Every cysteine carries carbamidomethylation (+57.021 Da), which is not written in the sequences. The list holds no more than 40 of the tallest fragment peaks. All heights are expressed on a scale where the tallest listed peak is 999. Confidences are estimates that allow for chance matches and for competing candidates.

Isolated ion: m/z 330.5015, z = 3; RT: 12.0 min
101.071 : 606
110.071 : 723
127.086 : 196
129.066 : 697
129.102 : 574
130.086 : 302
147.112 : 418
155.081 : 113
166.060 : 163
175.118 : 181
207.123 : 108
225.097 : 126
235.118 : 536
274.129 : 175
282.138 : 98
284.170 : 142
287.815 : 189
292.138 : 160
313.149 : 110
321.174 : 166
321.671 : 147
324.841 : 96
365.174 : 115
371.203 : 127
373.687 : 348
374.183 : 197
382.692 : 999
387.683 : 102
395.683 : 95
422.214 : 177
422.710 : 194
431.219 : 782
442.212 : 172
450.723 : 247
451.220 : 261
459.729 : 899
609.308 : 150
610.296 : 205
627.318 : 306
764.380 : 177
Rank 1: AGPHQQSHK - secure
Formula: C41H64N16O13 | Calculated monoisotopic mass: 988.4839 Da | Precursor error: -1.2 ppm | Protein: Filaggrin (FLG, P20930) | Neutral mass: 988.483 Da | Order taken from the database: none
What each peak is:
a(2)	101.071
imm H	110.071
GP-CO internal	127.086
b(2)	129.066
y(1)-H2O	129.102
y(1)-NH3	130.086
y(1)	147.112
GP internal	155.081
PH-CO internal	207.123
SH internal	225.097
PH internal	235.118
y(2)	284.170
y(7)(3+)	287.815
GPH internal	292.138
y(3)	371.203
y(6)-H2O(2+)	373.687
y(6)-NH3(2+)	374.183
y(6)(2+)	382.692
y(7)-H2O(2+)	422.214
y(7)-NH3(2+)	422.710
y(7)(2+)	431.219
y(8)-H2O(2+)	450.723
y(8)-NH3(2+)	451.220
y(8)(2+)	459.729
y(5)-H2O	609.308
y(5)-NH3	610.296
y(5)	627.318
y(6)	764.380

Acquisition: Organism(s): Homo sapiens. Experimental condition: material: primary fallopian tube epithelial cells. Tandem mass spectra were obtained by HCD.